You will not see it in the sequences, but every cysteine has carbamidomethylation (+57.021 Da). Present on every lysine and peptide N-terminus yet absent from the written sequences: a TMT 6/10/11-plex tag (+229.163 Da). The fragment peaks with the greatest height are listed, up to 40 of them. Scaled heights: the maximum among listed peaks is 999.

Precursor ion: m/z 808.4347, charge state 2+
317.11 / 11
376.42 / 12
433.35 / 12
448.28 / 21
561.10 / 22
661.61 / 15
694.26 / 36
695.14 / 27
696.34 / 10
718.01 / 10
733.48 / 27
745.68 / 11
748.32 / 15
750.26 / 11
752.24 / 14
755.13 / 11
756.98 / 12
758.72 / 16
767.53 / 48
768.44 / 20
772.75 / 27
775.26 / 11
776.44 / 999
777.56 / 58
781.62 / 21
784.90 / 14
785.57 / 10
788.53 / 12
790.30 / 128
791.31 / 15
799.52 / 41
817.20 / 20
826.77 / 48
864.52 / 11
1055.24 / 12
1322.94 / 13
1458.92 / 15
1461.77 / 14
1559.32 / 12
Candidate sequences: unidentified
Neutral mass: 1614.855 Da

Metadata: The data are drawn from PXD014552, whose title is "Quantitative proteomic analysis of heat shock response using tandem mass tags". The sample was prepared from Saccharomyces cerevisiae. Yeast proteome changes during the heat shock response were quantified with TMT 2-plex labelling to assess the precision of peptide-level quantitation using multinotch MS3. Each labelled mix combines two conditions, was fractionated by basic-pH reversed-phase chromatography, and was analysed as a series of fractions; three such experiments were run. Conditions of this sample: run type: fraction series; method: TMT 2-plex, multinotch SPS-MS3, Orbitrap Fusion; fraction: super-fraction 8. Fragment masses are of low resolution, good to about 0.5 m/z.